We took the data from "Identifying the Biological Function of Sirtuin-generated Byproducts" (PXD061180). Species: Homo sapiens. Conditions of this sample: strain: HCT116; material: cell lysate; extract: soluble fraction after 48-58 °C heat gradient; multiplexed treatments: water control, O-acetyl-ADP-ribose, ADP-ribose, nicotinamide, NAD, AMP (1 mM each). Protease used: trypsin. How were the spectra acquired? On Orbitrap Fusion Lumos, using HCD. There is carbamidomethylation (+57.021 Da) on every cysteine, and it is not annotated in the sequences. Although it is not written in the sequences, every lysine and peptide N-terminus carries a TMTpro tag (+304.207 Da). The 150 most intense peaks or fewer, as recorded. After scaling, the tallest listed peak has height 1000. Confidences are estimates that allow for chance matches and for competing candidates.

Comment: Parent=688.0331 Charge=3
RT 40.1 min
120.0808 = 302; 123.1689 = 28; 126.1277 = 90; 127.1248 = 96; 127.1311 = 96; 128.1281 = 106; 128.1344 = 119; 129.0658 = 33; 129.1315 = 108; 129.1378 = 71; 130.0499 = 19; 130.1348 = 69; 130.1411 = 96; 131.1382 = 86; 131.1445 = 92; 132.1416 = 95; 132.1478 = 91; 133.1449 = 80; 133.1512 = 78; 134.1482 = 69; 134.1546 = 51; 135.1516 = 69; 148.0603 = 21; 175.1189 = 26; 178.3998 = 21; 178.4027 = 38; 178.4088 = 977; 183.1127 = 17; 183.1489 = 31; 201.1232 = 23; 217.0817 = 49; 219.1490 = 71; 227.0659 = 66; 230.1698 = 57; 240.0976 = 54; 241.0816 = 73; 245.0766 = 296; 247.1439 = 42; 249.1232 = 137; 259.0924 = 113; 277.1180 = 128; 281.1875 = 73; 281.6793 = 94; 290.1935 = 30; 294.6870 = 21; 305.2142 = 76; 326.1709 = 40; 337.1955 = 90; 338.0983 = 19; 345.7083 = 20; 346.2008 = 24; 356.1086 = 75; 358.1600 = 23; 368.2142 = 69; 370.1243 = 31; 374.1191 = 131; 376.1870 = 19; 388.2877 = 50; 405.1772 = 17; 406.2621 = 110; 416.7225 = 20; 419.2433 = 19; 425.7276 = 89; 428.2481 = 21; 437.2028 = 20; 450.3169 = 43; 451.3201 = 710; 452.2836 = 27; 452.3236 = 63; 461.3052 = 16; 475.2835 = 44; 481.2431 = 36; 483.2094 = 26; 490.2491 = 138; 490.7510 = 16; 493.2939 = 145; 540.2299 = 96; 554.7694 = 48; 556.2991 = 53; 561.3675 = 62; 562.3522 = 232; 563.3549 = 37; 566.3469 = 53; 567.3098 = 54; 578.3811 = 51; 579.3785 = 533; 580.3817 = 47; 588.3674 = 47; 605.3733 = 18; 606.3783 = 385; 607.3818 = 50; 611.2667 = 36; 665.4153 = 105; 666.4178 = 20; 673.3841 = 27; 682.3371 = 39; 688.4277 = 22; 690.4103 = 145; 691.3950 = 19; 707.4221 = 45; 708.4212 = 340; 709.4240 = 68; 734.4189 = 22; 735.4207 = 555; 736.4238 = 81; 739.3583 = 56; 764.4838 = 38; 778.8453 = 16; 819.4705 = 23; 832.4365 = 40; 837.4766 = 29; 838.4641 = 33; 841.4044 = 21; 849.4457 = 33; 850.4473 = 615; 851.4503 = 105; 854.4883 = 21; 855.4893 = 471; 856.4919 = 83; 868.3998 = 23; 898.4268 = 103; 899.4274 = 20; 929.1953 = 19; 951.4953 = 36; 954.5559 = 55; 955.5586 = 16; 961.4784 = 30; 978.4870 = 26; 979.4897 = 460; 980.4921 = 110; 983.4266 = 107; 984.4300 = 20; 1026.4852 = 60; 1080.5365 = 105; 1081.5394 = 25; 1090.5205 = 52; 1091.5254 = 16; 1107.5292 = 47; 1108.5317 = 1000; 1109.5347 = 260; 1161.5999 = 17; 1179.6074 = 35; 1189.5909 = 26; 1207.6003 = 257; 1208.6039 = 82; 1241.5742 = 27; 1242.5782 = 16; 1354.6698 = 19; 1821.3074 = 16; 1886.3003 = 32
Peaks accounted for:
mz,ion
120.08,F immonium
126.13,reporter
127.12,reporter
127.13,reporter
128.13,reporter
128.13,reporter
129.13,reporter
129.14,reporter
130.13,reporter
130.14,reporter
131.14,reporter
131.14,reporter
132.14,reporter
132.15,reporter
133.14,reporter
133.15,reporter
134.15,reporter
134.15,reporter
135.15,reporter
183.11,int(SL-H2O)
201.12,int(SL)
217.08,int(ED-CO)
219.15,int(VF-CO)
227.07,int(ED-H2O)
241.08,int(EE-H2O)
245.08,int(ED)
247.14,int(VF)
249.12,int(FE-CO)
259.09,int(EE)
277.12,int(FE)
281.68,y2-NH3++
290.19,y2++
305.21,cleaved tag
345.71,y3-H2O++
346.20,y3-NH3++
356.11,int(EDE-H2O)
358.16,int(LED)
374.12,int(EDE)
376.19,int(EVF)
405.18,int(FEQ)
406.26,b1
419.24,y4-H2O++
428.25,y4++
451.32,y1
452.32,y1 iso1
475.28,b2-H2O
493.29,b2
561.37,y2-H2O
562.35,y2-NH3
563.35,y2-NH3 iso1
578.38,a3
579.38,y2
580.38,y2 iso1
588.37,b3-H2O
606.38,b3
607.38,b3 iso1
690.41,y3-H2O
691.40,y3-NH3
707.42,a4
708.42,y3
709.42,y3 iso1
735.42,b4
736.42,b4 iso1
832.44,b5-H2O
837.48,y4-H2O
838.46,y4-NH3
850.45,b5
851.45,b5 iso1
855.49,y4
856.49,y4 iso1
951.50,a6
954.56,y5
955.56,y5 iso1
961.48,b6-H2O
979.49,b6
980.49,b6 iso1
1080.54,a7
1081.54,a7 iso1
1090.52,b7-H2O
1091.53,b7-H2O iso1
1108.53,b7
1109.53,b7 iso1
1179.61,a8
1189.59,b8-H2O
1207.60,b8
1208.60,b8 iso1
1354.67,b9
Possible identities: {"TSLEDEEVFEQK": 0.99}
Modifications: only the fixed ones | Formula: C78[13C]14H146N16[15N]4O32 | Matched intensity: 76% | Bond coverage: 11 of 11 | Protein: Mitochondrial tRNA-specific 2-thiouridylase 1 (TRMU, O75648) | Species: Homo sapiens | Measured neutral mass: 2061.077 Da